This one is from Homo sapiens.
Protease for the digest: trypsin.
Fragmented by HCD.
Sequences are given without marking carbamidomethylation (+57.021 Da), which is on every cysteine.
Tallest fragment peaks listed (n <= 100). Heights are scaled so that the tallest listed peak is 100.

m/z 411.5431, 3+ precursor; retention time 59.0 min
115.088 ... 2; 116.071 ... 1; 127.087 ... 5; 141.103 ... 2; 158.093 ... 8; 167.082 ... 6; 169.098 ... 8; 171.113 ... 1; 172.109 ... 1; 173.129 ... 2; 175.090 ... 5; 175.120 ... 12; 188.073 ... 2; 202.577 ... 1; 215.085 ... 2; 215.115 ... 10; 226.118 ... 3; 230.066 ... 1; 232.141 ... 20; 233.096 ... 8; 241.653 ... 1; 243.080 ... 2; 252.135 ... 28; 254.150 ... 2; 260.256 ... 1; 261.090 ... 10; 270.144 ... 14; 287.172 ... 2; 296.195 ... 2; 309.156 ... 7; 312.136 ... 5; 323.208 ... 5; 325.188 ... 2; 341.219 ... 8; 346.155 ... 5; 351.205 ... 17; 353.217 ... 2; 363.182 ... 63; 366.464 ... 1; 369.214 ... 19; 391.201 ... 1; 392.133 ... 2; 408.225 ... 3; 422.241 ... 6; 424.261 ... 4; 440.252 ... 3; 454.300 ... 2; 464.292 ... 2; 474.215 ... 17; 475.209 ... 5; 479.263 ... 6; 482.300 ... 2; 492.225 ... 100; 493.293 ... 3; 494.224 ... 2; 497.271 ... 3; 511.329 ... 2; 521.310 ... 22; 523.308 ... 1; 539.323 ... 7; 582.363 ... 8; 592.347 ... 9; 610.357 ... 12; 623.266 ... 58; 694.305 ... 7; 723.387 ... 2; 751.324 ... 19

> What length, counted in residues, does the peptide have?
Number of residues: 12.

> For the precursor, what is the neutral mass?
1231.607 Da = 3 × (m/z − 1.00728).

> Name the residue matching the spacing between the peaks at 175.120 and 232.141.
The two peaks differ by 57.021; this matches glycine (G), residue mass 57.021.

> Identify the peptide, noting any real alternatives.
1. PATVLGAMEMGR (99%)

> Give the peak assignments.
a2: 141.103
y1-NH3: 158.093
b2: 169.098
internal-LG: 171.113
y1: 175.120
y2-NH3: 215.115
y2: 232.141
internal-ME-CO: 233.096
internal-ME-H2O: 243.080
b3-H2O: 252.135
internal-ME: 261.090
b3: 270.144
y5++: 312.136
a4: 341.219
y3-NH3: 346.155
b4-H2O: 351.205
y3: 363.182
b4: 369.214
internal-MEM: 392.133
b5-H2O: 464.292
y4-H2O: 474.215
b5: 482.300
y4: 492.225
a6: 511.329
b6-H2O: 521.310
b6: 539.323
a7: 582.363
b7-H2O: 592.347
b7: 610.357
y5: 623.266
y6: 694.305
b8-H2O: 723.387
y7: 751.324

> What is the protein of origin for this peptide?
Aldo-keto reductase family 7 member A3 (AKR7A3, O95154), residues 10 to 21 (other genes whose proteins hold it: 1).